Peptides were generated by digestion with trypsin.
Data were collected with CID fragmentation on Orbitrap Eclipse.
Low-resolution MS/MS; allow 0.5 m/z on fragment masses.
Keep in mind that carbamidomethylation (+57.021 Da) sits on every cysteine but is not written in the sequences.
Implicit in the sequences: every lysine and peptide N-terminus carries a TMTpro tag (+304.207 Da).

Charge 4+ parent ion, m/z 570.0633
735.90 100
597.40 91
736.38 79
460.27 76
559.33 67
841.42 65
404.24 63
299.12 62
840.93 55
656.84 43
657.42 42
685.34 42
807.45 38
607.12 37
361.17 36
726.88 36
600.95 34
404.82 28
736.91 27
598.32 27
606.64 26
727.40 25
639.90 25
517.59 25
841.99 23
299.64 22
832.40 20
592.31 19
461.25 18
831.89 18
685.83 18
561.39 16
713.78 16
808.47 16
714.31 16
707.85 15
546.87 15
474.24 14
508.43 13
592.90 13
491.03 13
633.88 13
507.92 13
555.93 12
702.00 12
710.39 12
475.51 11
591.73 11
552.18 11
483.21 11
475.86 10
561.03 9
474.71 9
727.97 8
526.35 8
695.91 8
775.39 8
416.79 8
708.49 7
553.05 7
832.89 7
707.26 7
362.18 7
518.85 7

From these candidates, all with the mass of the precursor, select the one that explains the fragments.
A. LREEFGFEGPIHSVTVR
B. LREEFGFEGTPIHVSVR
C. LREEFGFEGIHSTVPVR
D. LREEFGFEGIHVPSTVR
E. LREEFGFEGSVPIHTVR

B, sequence LREEFGFEGTPIHVSVR. b and y ions with a match: 10 for A, 19 for B, 8 for C, 9 for D and 9 for E.

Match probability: 99%
Annotated peaks: 361.17 = y3+ | 362.18 = y3+ isotope | 404.24 = y7++ | 416.79 = b4++ | 460.27 = y4+ | 461.25 = y4+ isotope | 483.21 = y9++ | 518.85 = b6++ | 592.31 = b7++ | 597.40 = y5+ | 598.32 = y5+ isotope | 656.84 = b8++ | 685.34 = b9++ | 710.39 = y6+ | 735.90 = b10++ | 775.39 = b11-H2O++ | 807.45 = y7+ | 808.47 = y7+ isotope | 832.40 = b4+ | 841.42 = b12++